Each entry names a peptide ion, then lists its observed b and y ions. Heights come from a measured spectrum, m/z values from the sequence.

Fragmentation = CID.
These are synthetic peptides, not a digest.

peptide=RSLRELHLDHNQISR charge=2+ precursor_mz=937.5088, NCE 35
503.294 : 2 [y4]
513.326 : 8 [b4]
754.395 : 100 [y6]
755.452 : 21 [b6]
806.937 : 2 [b13^2]
815.942 : 3 [y13^2]
850.453 : 31 [b14^2]
859.458 : 69 [y14^2]
869.422 : 3 [y7]
892.511 : 2 [b7]
1005.595 : 4 [b8]
1120.622 : 58 [b9]
1232.649 : 3 [y10]
1361.692 : 3 [y11]
1371.724 : 2 [b11]

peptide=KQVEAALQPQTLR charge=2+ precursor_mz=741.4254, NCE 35
257.161 : 2 [b2]
288.203 : 2 [y2]
356.229 : 4 [b3]
370.719 : 1 [b7^2]
389.251 : 2 [y3]
428.256 : 3 [y7^2]
483.274 : 2 [b9^2]
485.272 : 5 [b4]
499.293 : 3 [y9^2]
517.309 : 2 [y4]
556.309 : 8 [b5]
597.828 : 2 [b11^2]
613.349 : 4 [y11^2]
614.362 : 100 [y5]
627.346 : 14 [b6]
677.378 : 9 [y12^2]
855.505 : 35 [y7]
868.489 : 43 [b8]
926.542 : 36 [y8]
965.541 : 1 [b9]
997.579 : 37 [y9]
1093.600 : 1 [b10]
1126.621 : 30 [y10]
1194.648 : 1 [b11]
1225.690 : 40 [y11]
1307.732 : 4 [b12]
1353.749 : 12 [y12]

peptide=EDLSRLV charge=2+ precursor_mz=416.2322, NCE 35
118.086 : 3 [y1]
231.170 : 40 [y2]
245.077 : 23 [b2]
294.197 : 29 [y5^2]
301.151 : 2 [b5^2]
351.711 : 2 [y6^2]
357.693 : 32 [b6^2]
358.161 : 11 [b3]
387.271 : 82 [y3]
474.303 : 100 [y4]
587.388 : 34 [y5]
601.294 : 3 [b5]
714.378 : 11 [b6]

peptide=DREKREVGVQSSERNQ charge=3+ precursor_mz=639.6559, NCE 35
272.135 : 10 [b2]
401.178 : 20 [b3]
407.712 : 10 [b6^2]
417.220 : 30 [y3]
535.291 : 20 [b9^2]
599.320 : 40 [b10^2]
616.797 : 10 [y11^2]
633.295 : 90 [y5]
686.352 : 20 [b12^2]
694.847 : 20 [y12^2]
720.327 : 60 [y6]
750.874 : 70 [b13^2]
758.895 : 100 [y13^2]
814.417 : 40 [b6]
823.416 : 60 [y14^2]
848.386 : 30 [y7]
1004.476 : 20 [y9]
1103.544 : 10 [y10]

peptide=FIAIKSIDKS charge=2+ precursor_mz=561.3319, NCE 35
234.145 : 25 [y2]
261.160 : 38 [b2]
332.197 : 38 [b3]
431.256 : 50 [y8^2]
508.811 : 75 [b9^2]
549.288 : 25 [y5]
677.383 : 25 [y6]
790.467 : 25 [y7]
861.504 : 100 [y8]
888.519 : 38 [b8]